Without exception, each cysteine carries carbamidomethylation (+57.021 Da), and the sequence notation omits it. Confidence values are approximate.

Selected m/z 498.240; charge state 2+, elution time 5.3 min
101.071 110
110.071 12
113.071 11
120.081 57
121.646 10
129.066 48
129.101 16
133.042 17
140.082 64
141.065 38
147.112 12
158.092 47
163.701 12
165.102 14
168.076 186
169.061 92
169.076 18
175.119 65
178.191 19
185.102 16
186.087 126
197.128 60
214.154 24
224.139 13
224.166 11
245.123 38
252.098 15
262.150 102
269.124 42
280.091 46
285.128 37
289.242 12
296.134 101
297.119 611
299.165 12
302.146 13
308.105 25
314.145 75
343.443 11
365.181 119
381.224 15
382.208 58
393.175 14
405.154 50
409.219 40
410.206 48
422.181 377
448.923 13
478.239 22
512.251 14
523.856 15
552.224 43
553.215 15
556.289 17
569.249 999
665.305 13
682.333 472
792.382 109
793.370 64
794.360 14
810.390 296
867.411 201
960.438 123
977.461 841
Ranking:
  QGQIFCSR, very high
Monoisotopic mass: 994.4654 Da | Share of listed intensity explained: 71% | Cleavages seen: 7 of 7 | Neutral mass: 994.465 Da | Order not fixed by the main ion series: none
Labelled peaks: a1 (101.071), immonium F (120.081), immonium C(cam) (133.042), a2 (158.092), b2-H2O (168.076), b2-NH3 (169.061), y1 (175.119), b2 (186.087), y2-NH3 (245.123), y2 (262.150), y4^2 (285.128), b3-H2O (296.134), b3-NH3 (297.119), int(FC) (308.105), b3 (314.145), y3-NH3 (405.154), b4-H2O (409.219), b4-NH3 (410.206), y3 (422.181), y4-NH3 (552.224), b5-H2O (556.289), y4 (569.249), y5-NH3 (665.305), y5 (682.333), y6-H2O (792.382), y6-NH3 (793.370), y6 (810.390), y7 (867.411)

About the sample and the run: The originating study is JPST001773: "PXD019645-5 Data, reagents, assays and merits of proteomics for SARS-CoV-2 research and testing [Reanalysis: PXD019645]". Digested with trypsin. Data acquired on Orbitrap Fusion Lumos.